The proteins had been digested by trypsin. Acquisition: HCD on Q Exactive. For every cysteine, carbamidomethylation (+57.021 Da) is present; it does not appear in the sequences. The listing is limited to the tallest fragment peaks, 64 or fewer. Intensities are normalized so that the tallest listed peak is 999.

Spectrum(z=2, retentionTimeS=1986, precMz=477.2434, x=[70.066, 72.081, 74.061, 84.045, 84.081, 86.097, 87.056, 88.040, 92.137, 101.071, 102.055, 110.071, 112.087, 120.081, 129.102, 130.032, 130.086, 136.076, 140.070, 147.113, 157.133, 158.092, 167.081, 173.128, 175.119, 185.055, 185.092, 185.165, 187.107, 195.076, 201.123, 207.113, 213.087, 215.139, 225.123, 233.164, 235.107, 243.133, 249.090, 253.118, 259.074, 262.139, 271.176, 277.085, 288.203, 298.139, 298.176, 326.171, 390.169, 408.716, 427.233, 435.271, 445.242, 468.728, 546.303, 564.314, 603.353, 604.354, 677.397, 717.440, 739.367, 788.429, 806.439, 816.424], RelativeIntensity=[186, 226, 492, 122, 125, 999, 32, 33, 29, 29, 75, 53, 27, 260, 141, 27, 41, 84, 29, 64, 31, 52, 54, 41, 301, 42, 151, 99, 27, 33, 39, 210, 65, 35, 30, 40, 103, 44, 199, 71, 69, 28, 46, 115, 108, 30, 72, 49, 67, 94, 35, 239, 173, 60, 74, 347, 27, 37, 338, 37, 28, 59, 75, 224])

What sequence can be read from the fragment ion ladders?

The precursor appears at m/z 477.2434 with charge 2+; its neutral mass is 952.472 Da.

Stepping through the y ions from the C-terminus, beginning from water plus a proton (19.018):
y1 175.119: +156.101 = R
y2 288.203: +113.084 = L/I
y3 435.271: +147.068 = F
y4 564.314: +129.043 = E
y5 677.397: +113.083 = L/I
y6 806.439: +129.042 = E
Last y ion to MH+: 147.04 = M(+15.99)

b series, read from the N-terminus, beginning at a proton (1.007):
b2 277.085: +276.078 = tentatively E + M(+15.99), order unknown
b3 390.169: +113.084 = L/I

For the matched peptide, M[Oxidation]ELEFLR, the calculated mass is 952.469 Da. The ladders do not distinguish L from I.

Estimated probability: 99%
Assigned peaks: E-18 immonium 84.05 | L/I immonium 86.10 | E immonium 102.06 | R-17 immonium 112.09 | F immonium 120.08 | y1-17 158.09 | y1 175.12 | b2-64 213.09 | int. EL-28 215.14 | int. EL-18 225.12 | int. EL 243.13 | a2 249.09 | b2-18 259.07 | y2-17 271.18 | b2 277.09 | y2 288.20 | b3-64 326.17 | b3 390.17 | y3 435.27 | precursor-64^2+ 445.24 | precursor-17^2+ 468.73 | y4-18 546.30 | y4 564.31 | y5 677.40 | y6-18 788.43 | y6 806.44